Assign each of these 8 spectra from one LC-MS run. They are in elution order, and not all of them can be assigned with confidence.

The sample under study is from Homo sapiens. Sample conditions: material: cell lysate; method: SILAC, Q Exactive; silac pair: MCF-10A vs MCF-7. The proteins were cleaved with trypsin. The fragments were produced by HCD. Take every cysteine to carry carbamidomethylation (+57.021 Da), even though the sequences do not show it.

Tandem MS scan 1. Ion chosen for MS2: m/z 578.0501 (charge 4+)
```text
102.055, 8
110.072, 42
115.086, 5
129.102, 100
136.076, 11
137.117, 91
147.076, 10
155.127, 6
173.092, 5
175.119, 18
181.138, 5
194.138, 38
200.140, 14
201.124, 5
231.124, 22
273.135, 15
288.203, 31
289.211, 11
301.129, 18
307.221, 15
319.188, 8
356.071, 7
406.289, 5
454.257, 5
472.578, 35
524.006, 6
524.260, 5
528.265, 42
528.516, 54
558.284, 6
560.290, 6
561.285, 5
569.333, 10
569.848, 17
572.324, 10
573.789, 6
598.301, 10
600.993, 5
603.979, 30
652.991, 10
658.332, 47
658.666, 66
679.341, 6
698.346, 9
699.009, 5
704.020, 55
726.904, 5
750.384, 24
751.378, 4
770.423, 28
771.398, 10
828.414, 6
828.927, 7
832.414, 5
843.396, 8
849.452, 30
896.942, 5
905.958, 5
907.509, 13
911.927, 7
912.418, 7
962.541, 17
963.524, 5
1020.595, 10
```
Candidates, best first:
* AKHYHKEYRQMYRTEIR 0.90
Precursor mass error: +2.8 ppm; Stretches of unproven order: H5-E7, Y8-E15
Fragment annotation:
658.666 → y14³⁺+i
704.020 → y15³⁺
528.516 → y15⁴⁺+i
658.332 → y14³⁺
110.072 → imm. H
528.265 → y15⁴⁺
472.578 → y10³⁺
288.203 → y2
603.979 → y13³⁺
175.119 → y1
200.140 → b2
136.076 → imm. Y
102.055 → imm. E
319.188 → b3-H2O
573.789 → parent-NH3⁴⁺
828.414 → y12-NH3²⁺
560.290 → y16⁴⁺
896.942 → y13-NH3²⁺

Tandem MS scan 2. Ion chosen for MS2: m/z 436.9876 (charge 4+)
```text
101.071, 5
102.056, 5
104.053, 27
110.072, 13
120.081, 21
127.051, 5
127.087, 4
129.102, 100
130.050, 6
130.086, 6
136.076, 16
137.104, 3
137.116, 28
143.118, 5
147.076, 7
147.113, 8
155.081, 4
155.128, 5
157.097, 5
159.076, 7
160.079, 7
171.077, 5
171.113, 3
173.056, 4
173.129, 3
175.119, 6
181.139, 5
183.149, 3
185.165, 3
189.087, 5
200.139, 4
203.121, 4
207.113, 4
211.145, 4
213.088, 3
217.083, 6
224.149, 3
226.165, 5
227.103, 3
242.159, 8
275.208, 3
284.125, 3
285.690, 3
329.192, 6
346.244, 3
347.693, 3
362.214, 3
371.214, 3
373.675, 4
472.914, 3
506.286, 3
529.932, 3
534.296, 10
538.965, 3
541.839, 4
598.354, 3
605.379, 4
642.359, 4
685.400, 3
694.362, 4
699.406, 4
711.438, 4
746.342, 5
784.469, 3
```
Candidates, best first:
* MTDFDRFKVMKAKK 0.90
Precursor mass error: +2.8 ppm; Stretches of unproven order: M1-D3, F4-V9, M10-K11
Fragment annotation:
129.102 → y1-H2O
104.053 → imm. M
120.081 → imm. F
147.113 → y1
130.086 → y1-NH3
605.379 → y5
699.406 → y11²⁺
275.208 → y2
346.244 → y3

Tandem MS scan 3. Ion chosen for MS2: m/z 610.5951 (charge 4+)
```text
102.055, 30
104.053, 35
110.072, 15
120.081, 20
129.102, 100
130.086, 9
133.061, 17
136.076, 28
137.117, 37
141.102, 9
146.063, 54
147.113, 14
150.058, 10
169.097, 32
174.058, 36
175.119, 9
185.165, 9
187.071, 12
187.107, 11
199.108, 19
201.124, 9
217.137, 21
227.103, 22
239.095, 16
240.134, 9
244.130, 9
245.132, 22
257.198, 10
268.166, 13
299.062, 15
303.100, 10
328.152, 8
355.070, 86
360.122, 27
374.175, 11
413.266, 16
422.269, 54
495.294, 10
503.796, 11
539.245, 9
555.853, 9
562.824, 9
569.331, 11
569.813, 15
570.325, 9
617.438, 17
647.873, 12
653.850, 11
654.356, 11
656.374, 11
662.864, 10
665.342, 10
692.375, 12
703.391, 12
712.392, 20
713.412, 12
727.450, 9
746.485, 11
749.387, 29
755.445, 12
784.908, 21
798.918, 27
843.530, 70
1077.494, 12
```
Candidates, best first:
* [Acetyl]-MEGVEEKKKEVPAVPETLKKK 0.90
Precursor mass error: +2.4 ppm; Stretches of unproven order: V4-V11, P12-A13, T17-K20
Fragment annotation:
129.102 → y1-H2O
843.530 → y7
146.063 → a1
422.269 → y7²⁺
174.058 → b1
104.053 → imm. M
102.055 → imm. E
749.387 → b13²⁺
798.918 → b14²⁺
360.122 → b3
617.438 → y5
413.266 → y7-H2O²⁺
147.113 → y1
268.166 → VPA internal
569.331 → PETLK internal
746.485 → y6
257.198 → y2-H2O
303.100 → b2
665.342 → b11²⁺
555.853 → y10²⁺
130.086 → y1-NH3
328.152 → PET internal

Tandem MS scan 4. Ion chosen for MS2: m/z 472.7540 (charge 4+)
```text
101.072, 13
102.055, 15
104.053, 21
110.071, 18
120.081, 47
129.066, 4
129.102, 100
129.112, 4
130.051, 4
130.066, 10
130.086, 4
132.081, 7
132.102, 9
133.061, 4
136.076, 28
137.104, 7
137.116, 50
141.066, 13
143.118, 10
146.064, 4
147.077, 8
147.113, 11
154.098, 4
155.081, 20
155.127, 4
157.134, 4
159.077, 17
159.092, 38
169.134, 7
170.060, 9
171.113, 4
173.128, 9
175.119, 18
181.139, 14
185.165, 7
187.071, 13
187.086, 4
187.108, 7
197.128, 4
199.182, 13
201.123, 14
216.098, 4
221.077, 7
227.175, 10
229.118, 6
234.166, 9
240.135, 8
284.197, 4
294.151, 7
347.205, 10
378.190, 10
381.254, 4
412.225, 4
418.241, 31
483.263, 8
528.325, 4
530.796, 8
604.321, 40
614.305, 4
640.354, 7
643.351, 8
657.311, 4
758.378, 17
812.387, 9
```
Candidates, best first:
* QAWQKADINTKWAATR 0.90
Precursor mass error: +6.2 ppm; Stretches of unproven order: Q1-D7, I8-K11, A14-T15
Fragment annotation:
604.321 → y5
159.092 → imm. W
418.241 → y4
175.119 → y1
101.072 → a1
347.205 → y3
530.796 → y9²⁺
294.151 → y5-NH3²⁺
129.112 → imm. R

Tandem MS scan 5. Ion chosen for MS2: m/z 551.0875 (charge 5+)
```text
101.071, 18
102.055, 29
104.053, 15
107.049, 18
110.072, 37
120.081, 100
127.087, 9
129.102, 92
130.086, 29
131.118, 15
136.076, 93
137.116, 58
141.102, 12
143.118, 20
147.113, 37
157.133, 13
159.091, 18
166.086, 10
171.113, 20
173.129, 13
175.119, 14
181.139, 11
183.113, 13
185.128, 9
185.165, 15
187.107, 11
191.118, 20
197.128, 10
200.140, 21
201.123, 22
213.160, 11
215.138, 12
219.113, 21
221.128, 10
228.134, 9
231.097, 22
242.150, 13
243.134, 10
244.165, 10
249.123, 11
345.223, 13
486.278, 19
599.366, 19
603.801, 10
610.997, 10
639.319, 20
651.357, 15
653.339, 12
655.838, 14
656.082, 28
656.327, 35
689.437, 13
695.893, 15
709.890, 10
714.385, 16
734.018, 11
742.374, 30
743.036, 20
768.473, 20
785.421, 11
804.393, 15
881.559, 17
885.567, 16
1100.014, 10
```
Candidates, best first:
* IQVWHEEHRGMLREDAVLEYLK 0.60
* something else 0.40
Fragment annotation:
136.076 → imm. Y
129.102 → y1-H2O
147.113 → y1
110.072 → imm. H
742.374 → y18³⁺
130.086 → y1-NH3
102.055 → imm. E
159.091 → imm. W
101.071 → imm. Q
804.393 → y19³⁺
104.053 → imm. M
242.150 → b2

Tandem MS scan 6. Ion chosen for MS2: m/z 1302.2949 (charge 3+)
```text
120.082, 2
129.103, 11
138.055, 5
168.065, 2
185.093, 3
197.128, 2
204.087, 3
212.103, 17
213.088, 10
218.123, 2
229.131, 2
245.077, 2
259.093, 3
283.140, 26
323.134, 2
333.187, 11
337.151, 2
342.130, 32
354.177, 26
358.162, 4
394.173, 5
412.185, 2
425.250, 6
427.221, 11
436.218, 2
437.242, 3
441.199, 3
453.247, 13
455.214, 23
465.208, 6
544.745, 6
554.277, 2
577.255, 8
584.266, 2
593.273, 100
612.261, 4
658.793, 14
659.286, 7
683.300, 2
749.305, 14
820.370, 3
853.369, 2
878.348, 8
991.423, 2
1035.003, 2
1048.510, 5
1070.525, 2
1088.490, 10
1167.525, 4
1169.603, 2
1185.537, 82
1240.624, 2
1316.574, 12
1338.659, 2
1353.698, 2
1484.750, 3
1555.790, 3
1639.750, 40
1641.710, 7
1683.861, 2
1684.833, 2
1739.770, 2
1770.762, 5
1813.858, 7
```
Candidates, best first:
* MIKLGLGIDEDEVAAEEPNAAVPDEIPPLEGDEDASR 0.90
Precursor mass error: +1.5 ppm; Stretches of unproven order: M1-A14, P18-A20, A21-V22, P23-I26, G31-D32, E33-D34, A35-R37
Fragment annotation:
593.273 → y11²⁺
1185.537 → y11
1639.750 → y15
342.130 → PDE internal
283.140 → PNA internal
354.177 → PNAA internal
455.214 → PDEI internal
212.103 → PN internal
749.305 → y7
453.247 → PNAAV internal
333.187 → y3
213.088 → PD internal
1088.490 → y10
878.348 → y8
577.255 → y5
1813.858 → b17
544.745 → y10²⁺
1048.510 → b20²⁺
358.162 → IDE internal
1167.525 → y11-H2O
1484.750 → b14
820.370 → y15²⁺
185.093 → PD-CO internal
441.199 → VPDE internal
259.093 → EE internal
1555.790 → b15
991.423 → y9
245.077 → DE internal
1684.833 → b16
584.266 → y11-H2O²⁺
197.128 → VP internal

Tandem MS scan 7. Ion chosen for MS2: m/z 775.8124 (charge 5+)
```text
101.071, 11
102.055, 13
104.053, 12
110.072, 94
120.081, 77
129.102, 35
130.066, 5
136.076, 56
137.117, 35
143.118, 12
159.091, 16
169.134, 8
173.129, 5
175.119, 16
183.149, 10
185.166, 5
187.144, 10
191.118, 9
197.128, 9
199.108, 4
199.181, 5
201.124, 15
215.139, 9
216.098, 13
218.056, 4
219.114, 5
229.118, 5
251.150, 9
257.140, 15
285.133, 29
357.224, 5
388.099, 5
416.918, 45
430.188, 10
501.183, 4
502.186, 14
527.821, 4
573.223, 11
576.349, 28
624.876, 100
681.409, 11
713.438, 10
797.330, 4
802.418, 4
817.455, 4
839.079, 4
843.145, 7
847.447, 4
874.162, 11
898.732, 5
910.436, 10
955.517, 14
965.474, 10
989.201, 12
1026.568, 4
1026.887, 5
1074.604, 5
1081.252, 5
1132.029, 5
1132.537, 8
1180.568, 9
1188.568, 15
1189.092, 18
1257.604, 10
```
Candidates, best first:
* HFYWYLTNEGIQYLRDYLHLPPEIVPATLRR as its M+1 isotope 0.85
* something else 0.15
Stretches of unproven order: H1-F2, Y3-Y5, T7-E9, G10-I11, Q12-Y17, E23-V25, P26-R30
Fragment annotation:
624.876 → y11²⁺
110.072 → imm. H
120.081 → imm. F
136.076 → imm. Y
416.918 → y11³⁺
285.133 → b2
576.349 → y10²⁺
175.119 → y1
159.091 → imm. W
257.140 → a2
1188.568 → b18²⁺
102.055 → imm. E
216.098 → TN internal
101.071 → imm. Q
874.162 → y22³⁺
681.409 → y12²⁺
910.436 → b6
187.144 → LT-CO internal
430.188 → b3-H2O
713.438 → y6
215.139 → LT internal
197.128 → VP internal
251.150 → LH internal
169.134 → VP-CO internal
1132.537 → b17²⁺+i
357.224 → y6²⁺
1132.029 → b17²⁺
817.455 → y20³⁺
797.330 → b5
1026.568 → y26³⁺
527.821 → y9²⁺

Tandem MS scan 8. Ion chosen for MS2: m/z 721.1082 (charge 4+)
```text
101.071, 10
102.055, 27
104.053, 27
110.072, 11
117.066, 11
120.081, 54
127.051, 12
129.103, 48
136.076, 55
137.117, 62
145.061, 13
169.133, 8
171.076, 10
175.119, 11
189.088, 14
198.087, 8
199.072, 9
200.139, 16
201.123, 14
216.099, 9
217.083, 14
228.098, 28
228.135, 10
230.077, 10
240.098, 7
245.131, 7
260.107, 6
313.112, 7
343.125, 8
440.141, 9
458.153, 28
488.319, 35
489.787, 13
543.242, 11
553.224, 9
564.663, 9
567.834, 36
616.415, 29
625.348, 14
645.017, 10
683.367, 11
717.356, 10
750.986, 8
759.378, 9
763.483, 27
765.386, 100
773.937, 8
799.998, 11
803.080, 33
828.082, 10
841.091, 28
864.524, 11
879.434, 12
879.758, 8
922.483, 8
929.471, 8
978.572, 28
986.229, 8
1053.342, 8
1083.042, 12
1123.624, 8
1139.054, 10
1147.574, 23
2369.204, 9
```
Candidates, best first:
* GSTDNLMDDIERAVDDGVNTFKVLTR 0.99
Precursor mass error: +3.9 ppm; Stretches of unproven order: G1-S2, M7-D8, I10-D15, G17-V18, V23-T25
Fragment annotation:
765.386 → y20³⁺
120.081 → imm. F
567.834 → y10²⁺
488.319 → y4
803.080 → y21³⁺
616.415 → y5
978.572 → y8
841.091 → y22³⁺
228.098 → b3-H2O
458.153 → b5-NH3
104.053 → imm. M
763.483 → y6
102.055 → imm. E
1147.574 → y20²⁺
200.139 → NL-CO internal
217.083 → TD internal
625.348 → y11²⁺
189.088 → ST internal
145.061 → b2
489.787 → y8²⁺
879.434 → y23³⁺
127.051 → b2-H2O
683.367 → y18³⁺
864.524 → y7
175.119 → y1
117.066 → a2
171.076 → ST-H2O internal
230.077 → DN internal
1139.054 → y20-NH3²⁺
645.017 → y17³⁺
228.135 → NL internal
216.099 → NT internal
199.072 → TD-H2O internal
198.087 → NT-H2O internal
343.125 → b4-H2O
245.131 → LM internal